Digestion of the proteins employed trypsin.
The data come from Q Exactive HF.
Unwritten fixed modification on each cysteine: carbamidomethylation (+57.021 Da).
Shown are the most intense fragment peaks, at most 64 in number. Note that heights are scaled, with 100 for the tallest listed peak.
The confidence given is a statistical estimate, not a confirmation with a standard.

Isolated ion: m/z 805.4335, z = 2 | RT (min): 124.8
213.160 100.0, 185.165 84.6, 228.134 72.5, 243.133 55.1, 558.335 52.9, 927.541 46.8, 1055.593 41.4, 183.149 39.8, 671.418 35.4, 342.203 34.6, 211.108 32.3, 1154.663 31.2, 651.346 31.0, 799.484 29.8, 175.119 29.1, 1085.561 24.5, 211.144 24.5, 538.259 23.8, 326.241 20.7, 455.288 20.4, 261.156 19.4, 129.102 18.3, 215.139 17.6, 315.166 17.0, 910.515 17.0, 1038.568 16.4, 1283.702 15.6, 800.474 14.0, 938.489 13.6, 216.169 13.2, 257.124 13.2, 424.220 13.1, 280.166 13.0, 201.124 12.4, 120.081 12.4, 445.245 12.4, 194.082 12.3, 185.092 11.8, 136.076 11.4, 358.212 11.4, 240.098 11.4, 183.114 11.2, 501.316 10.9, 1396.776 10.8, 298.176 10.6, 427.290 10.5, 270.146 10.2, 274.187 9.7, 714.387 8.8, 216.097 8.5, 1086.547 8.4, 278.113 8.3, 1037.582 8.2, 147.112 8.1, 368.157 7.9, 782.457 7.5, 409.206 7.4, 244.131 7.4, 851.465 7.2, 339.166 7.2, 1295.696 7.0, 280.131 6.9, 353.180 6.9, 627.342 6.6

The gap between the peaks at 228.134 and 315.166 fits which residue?
Between the peaks lies a gap of 87.032, matching serine (S), for which the residue mass is 87.032.

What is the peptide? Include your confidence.
VQSPIFSTVLNYNK
Certainty: 0.99
Next best: none

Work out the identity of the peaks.
imm. F (120.081); y1-H2O (129.102); imm. Y (136.076); y1 (147.112); b2-NH3 (211.108); b2 (228.134); y2-NH3 (244.131); y2 (261.156); int. SPI-H2O (280.166); int. SPI (298.176); b3 (315.166); int. PIF (358.212); y3 (424.220); int. SPIF (445.245); y4 (538.259); y5 (651.346); y7 (851.465); y8 (938.489); y9 (1085.561); y11 (1295.696)
Likely co-fragmented peptide: LVLEVQQQLGGGIVR (2+, m/z 804.98): y1 (175.119); b2 (213.160); y2 (274.187); b3 (326.241); b4 (455.288); y5 (501.316); y6 (558.335); y7 (671.418); y9 (927.541); y10 (1055.593); y11 (1154.663); y12 (1283.702)